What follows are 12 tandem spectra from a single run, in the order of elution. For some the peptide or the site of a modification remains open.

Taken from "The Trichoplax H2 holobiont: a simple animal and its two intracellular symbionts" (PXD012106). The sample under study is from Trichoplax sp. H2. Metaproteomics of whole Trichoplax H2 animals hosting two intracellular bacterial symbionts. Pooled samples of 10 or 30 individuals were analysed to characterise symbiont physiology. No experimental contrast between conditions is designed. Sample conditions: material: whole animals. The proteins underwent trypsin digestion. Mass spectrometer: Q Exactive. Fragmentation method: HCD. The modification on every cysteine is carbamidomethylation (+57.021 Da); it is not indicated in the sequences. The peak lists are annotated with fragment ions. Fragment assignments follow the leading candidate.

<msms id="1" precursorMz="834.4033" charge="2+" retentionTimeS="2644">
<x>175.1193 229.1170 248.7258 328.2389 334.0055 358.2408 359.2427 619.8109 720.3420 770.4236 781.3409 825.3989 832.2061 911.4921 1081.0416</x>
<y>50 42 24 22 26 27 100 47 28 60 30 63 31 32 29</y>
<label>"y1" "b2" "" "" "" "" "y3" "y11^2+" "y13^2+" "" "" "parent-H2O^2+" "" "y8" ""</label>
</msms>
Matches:
* VENSPDDHTAKDIAR, 0.90
Modifications: none | Chemical formula: C68H110N22O27 | Bonds covered: 5 of 14 | Residues the ladder does not order: V1-E2, N3-S4, P5-D7, H8-D12, I13-A14

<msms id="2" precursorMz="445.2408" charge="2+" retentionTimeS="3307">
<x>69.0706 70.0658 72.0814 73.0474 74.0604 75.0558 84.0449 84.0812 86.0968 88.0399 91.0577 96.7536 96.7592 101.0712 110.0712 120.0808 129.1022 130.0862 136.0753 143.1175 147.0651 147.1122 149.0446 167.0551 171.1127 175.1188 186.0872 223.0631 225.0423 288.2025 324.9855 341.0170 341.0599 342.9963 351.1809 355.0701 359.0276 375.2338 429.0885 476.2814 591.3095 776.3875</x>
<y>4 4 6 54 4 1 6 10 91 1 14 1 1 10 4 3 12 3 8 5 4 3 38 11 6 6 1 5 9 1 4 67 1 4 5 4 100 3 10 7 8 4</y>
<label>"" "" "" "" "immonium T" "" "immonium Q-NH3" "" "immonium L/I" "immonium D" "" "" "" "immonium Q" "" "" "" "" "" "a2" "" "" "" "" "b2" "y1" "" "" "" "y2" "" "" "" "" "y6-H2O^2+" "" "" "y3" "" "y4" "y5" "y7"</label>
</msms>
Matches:
* IGQDTSLR, 0.99
Modifications: none | Chemical formula: C36H64N12O14 | Bonds covered: 7 of 7 | Residues the ladder does not order: none

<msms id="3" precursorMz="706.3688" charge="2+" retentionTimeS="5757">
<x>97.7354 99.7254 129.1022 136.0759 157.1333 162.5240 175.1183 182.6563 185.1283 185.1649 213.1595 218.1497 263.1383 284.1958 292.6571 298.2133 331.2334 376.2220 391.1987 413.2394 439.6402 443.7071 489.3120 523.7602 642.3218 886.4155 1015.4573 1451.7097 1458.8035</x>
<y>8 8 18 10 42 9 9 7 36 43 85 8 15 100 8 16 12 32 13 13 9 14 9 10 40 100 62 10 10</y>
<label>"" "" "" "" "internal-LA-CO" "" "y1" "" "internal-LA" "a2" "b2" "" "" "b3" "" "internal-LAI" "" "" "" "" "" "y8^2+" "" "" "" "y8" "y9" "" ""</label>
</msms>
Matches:
* VLAIEPSNNQGNR, 0.90
Modifications: none | Chemical formula: C58H98N20O21 | Bonds covered: 5 of 12 | Residues the ladder does not order: V1-L2, P6-N12

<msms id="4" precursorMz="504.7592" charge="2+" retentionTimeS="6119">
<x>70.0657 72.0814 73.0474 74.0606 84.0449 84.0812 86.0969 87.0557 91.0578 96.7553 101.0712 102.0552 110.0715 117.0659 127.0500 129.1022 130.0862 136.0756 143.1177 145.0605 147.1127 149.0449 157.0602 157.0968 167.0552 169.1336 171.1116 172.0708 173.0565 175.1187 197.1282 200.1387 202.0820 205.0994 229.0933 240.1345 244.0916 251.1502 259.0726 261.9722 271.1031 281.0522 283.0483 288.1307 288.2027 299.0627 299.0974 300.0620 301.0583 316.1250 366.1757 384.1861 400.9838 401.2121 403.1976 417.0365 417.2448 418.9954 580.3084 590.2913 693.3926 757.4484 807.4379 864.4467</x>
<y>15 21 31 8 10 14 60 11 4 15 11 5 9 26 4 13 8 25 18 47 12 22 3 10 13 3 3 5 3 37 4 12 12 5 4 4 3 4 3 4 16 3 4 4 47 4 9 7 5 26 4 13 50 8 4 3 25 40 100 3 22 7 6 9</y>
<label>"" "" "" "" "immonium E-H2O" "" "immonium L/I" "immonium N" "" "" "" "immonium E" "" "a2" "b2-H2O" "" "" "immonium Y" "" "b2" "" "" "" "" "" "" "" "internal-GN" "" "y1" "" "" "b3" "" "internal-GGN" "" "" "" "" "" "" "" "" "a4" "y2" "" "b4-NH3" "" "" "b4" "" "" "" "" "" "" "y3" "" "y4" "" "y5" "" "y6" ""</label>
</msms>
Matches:
* SGGNIYELR, 0.99
Modifications: none | Chemical formula: C43H69N13O15 | Bonds covered: 7 of 8 | Residues the ladder does not order: S1-G2

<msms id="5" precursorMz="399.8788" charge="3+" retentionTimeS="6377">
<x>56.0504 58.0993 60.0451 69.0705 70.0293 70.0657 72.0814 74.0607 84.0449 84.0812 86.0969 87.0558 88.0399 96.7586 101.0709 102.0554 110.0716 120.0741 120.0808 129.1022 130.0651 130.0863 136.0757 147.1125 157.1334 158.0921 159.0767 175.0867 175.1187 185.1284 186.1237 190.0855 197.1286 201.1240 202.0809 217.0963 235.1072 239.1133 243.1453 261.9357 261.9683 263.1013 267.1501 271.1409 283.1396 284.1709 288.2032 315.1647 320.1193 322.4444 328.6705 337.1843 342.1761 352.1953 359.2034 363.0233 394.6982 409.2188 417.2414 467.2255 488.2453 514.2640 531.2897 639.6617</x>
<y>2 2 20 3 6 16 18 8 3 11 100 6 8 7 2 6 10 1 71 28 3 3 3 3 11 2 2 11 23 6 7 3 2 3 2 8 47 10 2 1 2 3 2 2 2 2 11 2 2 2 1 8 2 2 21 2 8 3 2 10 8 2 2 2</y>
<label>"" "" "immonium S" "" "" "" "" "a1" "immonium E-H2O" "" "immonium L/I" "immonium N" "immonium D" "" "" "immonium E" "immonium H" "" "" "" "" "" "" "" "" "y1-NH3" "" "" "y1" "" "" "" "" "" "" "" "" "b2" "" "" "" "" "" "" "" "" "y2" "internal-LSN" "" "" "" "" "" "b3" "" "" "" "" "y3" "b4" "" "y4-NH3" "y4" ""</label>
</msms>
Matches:
* THLDLSNEIR, 0.99
Modifications: none | Chemical formula: C50H84N16O18 | Bonds covered: 7 of 9 | Residues the ladder does not order: T1-H2, L5-S6

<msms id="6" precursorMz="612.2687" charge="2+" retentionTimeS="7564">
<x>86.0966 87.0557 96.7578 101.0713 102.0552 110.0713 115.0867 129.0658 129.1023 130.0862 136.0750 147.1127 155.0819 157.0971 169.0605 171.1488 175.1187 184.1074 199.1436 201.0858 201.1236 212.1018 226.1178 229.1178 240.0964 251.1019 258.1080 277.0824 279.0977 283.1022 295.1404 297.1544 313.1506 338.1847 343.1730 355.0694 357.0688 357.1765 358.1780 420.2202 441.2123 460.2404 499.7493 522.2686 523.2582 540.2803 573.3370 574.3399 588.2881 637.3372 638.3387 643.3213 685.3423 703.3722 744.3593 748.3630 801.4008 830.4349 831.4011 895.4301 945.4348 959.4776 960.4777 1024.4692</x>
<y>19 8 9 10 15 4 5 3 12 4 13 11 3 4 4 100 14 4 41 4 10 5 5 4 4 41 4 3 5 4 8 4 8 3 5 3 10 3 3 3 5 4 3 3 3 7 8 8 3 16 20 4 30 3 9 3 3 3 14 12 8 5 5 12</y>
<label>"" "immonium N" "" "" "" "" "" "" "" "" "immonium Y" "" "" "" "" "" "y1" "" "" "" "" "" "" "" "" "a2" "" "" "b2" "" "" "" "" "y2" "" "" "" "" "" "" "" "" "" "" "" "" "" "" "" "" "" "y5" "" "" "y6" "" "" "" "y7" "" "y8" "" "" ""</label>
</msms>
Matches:
* DYNSTSAFYR, 0.99
Modifications: none | Chemical formula: C54H74N14O19 | Bonds covered: 6 of 9 | Residues the ladder does not order: D1-Y2, S6-F8

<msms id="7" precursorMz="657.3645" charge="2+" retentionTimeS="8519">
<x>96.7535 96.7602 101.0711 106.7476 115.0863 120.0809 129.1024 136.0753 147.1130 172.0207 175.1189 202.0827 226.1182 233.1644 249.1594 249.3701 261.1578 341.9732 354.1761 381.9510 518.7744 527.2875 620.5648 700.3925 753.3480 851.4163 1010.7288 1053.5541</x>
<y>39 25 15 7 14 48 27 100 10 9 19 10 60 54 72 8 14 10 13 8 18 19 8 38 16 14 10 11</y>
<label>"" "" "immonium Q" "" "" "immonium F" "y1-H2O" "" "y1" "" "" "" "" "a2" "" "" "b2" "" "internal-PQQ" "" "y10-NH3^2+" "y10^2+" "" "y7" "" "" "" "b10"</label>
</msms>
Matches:
* IFPQQPAALSNK, 0.90
Modifications: none | Chemical formula: C60H96N16O17 | Bonds covered: 4 of 11 | Residues the ladder does not order: I1-F2, P3-Q5, P6-S10

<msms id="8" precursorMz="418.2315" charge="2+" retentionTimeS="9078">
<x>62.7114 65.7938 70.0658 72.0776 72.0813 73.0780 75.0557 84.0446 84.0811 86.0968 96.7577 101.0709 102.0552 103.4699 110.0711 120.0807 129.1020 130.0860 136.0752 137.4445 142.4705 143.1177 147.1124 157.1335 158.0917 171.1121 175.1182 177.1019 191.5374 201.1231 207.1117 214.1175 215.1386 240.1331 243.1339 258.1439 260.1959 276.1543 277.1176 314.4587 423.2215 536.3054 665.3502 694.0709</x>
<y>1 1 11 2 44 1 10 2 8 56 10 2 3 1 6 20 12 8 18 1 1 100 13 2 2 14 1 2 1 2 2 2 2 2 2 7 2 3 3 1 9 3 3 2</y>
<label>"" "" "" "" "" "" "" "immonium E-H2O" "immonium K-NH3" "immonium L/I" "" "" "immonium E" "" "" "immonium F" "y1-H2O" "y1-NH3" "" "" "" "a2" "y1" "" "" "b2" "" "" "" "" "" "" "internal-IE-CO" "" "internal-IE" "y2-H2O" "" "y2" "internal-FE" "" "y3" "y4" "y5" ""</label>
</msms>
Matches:
* GIELFEK, 0.99
Modifications: none | Chemical formula: C39H62N8O12 | Bonds covered: 5 of 6 | Residues the ladder does not order: G1-I2

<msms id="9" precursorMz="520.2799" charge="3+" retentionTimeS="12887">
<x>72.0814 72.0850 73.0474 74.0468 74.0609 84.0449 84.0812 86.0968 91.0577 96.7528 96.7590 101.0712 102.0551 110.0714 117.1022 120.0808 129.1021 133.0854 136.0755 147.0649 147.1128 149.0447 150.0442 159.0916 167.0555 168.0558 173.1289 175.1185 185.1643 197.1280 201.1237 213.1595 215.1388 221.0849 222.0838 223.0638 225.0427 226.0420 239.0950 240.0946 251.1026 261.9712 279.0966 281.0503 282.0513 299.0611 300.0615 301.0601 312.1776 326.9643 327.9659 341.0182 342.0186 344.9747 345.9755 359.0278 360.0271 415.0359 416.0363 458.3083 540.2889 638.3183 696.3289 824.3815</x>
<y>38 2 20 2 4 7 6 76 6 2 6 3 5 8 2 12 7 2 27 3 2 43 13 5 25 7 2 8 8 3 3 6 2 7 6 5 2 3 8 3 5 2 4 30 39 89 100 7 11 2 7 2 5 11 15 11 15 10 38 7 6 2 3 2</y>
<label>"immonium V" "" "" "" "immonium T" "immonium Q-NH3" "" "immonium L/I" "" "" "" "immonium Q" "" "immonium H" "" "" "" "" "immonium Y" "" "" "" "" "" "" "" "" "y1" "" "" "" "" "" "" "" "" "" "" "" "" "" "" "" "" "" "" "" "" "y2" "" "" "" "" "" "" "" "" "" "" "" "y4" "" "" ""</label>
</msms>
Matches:
* VQDYVSLTLLDHR, 0.80

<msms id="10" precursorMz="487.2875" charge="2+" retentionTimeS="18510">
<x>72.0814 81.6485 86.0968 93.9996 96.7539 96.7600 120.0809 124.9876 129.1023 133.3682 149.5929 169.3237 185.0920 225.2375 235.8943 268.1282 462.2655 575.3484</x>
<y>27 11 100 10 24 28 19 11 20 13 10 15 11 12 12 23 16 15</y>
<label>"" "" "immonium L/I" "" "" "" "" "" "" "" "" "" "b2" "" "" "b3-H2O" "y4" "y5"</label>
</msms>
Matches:
* (+42.01)-AATLLSSLR, 0.90
Modifications: acetylation on the N-terminus | Chemical formula: C42H76N12O14 | Bonds covered: 3 of 8 | Residues the ladder does not order: A1-A2, T3-L4, S6-R9

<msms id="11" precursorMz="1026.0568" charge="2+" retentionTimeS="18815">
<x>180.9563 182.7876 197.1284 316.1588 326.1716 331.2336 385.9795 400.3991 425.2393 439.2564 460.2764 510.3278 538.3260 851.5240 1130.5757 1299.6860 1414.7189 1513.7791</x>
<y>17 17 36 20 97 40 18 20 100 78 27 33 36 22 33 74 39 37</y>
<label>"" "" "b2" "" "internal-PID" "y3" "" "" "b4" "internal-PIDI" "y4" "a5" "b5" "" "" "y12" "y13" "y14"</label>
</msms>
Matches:
* VPIDIVDGINDQQALELAK, 0.90
Modifications: none | Chemical formula: C90H151N23O31 | Bonds covered: 7 of 18 | Residues the ladder does not order: V1-P2, I3-D4, G8-L15, L17-K19

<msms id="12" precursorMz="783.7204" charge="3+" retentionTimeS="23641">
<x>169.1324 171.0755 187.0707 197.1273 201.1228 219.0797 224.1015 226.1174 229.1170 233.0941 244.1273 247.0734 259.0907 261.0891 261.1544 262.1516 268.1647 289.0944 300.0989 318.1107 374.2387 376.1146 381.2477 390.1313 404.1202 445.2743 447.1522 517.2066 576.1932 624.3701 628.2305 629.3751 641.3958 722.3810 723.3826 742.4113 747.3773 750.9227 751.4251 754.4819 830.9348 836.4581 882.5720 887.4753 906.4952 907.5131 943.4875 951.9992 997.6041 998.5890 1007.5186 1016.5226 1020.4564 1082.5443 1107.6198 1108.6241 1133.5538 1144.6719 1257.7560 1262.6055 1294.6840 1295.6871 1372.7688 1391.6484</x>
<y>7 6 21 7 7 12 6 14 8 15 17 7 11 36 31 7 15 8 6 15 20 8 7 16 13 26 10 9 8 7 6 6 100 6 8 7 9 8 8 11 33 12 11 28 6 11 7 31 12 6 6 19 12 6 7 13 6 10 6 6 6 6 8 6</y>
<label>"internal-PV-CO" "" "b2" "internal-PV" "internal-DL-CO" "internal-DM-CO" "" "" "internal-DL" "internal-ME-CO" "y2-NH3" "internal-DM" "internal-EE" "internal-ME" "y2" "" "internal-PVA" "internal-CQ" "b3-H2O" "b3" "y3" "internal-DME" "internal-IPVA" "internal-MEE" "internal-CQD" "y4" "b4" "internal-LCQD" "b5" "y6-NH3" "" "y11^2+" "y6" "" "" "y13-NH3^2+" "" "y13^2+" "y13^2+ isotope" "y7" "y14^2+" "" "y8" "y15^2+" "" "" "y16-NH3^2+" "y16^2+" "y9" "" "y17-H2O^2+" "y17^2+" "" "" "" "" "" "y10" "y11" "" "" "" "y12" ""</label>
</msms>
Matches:
* ADMEELCQDLFDKIPVALNK, 0.99
Modifications: only the fixed ones | Chemical formula: C102H165N25O34S2 | Bonds covered: 16 of 19 | Residues the ladder does not order: A1-D2, P15-V16, N19-K20